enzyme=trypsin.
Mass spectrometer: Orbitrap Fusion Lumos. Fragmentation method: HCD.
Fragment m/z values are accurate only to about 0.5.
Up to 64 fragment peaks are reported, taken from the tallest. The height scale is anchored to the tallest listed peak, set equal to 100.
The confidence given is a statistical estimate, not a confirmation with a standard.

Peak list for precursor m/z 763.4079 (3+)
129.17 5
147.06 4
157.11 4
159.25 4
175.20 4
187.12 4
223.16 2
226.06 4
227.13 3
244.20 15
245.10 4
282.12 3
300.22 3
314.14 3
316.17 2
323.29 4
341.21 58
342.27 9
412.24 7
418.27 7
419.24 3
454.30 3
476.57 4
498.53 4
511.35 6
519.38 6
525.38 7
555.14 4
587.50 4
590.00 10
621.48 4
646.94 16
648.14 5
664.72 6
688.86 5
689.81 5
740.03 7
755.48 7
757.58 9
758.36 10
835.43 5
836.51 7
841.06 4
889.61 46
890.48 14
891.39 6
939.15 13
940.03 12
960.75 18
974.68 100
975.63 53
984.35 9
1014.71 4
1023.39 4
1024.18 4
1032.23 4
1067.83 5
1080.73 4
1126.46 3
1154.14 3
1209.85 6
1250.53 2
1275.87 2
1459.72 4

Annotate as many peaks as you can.
974.68 is b18 2+, 341.21 is y3, 889.61 is b16 2+, 646.94 is b11 2+, 244.20 is y2, 939.15 is b17 2+, 590.00 is b10 2+, 757.58 is precursor-H2O 3+, 412.24 is y4, 511.35 is y5, 147.06 is y1, 323.29 is y3-H2O, 226.06 is y2-H2O, 454.30 is b4

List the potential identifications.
{"RIIAPPERDMLPSEGDVAPPK": "firm, 99%"}

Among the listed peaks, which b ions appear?
b4, b10, b11, b16, b17 and b18.

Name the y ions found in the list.
y1, y2, y3, y4 and y5.